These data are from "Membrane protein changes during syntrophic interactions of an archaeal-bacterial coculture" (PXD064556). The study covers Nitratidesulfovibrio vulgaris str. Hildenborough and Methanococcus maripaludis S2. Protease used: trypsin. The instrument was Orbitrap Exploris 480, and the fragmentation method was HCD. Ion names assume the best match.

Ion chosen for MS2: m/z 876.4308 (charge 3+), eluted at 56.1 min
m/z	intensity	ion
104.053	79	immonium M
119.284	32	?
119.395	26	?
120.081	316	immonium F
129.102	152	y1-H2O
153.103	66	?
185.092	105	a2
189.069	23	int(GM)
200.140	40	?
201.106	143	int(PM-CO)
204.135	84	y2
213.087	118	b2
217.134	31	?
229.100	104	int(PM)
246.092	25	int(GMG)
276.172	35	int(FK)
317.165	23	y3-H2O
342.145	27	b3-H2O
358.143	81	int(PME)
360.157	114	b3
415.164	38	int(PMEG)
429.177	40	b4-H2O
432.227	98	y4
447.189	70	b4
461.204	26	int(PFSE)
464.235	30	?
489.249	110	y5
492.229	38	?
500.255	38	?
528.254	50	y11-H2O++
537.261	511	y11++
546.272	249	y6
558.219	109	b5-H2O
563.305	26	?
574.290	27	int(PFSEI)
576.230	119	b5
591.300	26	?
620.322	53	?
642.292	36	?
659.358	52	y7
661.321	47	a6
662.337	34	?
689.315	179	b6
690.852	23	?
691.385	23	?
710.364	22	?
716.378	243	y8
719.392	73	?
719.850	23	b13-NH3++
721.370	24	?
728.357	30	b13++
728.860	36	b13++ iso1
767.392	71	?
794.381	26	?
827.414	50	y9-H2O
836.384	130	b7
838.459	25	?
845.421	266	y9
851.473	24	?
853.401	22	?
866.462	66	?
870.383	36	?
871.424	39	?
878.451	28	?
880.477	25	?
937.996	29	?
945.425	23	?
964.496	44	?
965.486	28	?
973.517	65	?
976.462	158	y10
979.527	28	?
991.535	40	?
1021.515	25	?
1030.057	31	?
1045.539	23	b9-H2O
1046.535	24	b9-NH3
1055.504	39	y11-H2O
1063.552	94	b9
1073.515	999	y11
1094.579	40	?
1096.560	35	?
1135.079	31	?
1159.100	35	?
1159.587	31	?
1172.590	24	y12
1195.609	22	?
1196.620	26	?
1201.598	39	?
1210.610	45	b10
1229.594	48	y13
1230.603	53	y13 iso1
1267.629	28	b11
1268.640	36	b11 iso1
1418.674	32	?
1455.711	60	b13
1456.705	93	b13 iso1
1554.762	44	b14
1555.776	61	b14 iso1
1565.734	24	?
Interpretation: DPFSEIFKVFGMGVPMEGLGGPMGK (99%)
Mods: none | Calculated mass: 2626.2634 Da | Precursor error: +2.7 ppm | Species: Methanococcus maripaludis | Observed mass: 2626.271 Da | Residues whose order the peaks leave open: D1-P2, K8-V9, P22-M23, G24-K25